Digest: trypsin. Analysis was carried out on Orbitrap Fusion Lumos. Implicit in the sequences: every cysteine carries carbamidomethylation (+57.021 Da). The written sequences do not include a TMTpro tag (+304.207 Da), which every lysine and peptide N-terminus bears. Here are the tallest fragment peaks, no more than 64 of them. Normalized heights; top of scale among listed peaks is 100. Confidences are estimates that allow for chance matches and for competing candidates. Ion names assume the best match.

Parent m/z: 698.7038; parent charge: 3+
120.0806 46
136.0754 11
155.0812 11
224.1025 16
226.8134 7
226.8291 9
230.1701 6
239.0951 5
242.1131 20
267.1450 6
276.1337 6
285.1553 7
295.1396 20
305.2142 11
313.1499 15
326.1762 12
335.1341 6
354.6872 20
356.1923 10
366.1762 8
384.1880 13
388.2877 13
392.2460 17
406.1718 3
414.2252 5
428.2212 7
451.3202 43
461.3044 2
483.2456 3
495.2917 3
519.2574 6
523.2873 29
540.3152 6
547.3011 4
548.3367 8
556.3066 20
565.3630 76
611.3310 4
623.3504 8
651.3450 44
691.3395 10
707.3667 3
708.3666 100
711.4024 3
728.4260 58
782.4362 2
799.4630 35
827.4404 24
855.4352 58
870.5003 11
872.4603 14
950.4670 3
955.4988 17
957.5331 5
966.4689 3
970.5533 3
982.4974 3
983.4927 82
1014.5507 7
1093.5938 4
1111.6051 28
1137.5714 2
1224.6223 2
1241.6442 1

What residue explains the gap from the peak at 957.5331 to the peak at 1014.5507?
The residue mass of glycine (G) is 57.0215, which matches the gap of 57.0176.

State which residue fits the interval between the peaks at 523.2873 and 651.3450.
They sit 128.0577 apart, and that matches glutamine (Q) (residue mass 128.0586).

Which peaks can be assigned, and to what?
451.3202 y(1) +K, 565.3630 y(2) +N, 728.4260 y(3) +Y, 799.4630 y(4) +A, 870.5003 y(5) +A, 957.5331 y(6) +S, 1014.5507 y(7) +G, 1111.6051 y(8) +P, 556.3066 y(8)++, 392.2460 b(1) +S, 523.2873 b(2) +M, 651.3450 b(3) +Q, 708.3666 b(4) +G, 855.4352 b(5) +F, 983.4927 b(6) +Q, 1137.5714 b(8) +PG, 548.3367 y(2)-NH3, 711.4024 y(3)-NH3, 782.4362 y(4)-NH3, 1093.5938 y(8)-H2O, 547.3011 y(8)-H2O++, 611.3310 y(9)-H2O++, 691.3395 b(4)-NH3, 966.4689 b(6)-NH3, 495.2917 a(2), 623.3504 a(3), 827.4404 a(5), 955.4988 a(6), 155.0812 internal PG, 224.1025 internal PGS-H2O, 242.1131 internal PGS, 276.1337 internal FQ, 313.1499 internal PGSA, 384.1880 internal PGSAA, 120.0806 immonium F, 136.0754 immonium Y, 305.2142 whole tag

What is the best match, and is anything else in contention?
SMQGFQPGSAAYNK
How sure: almost certain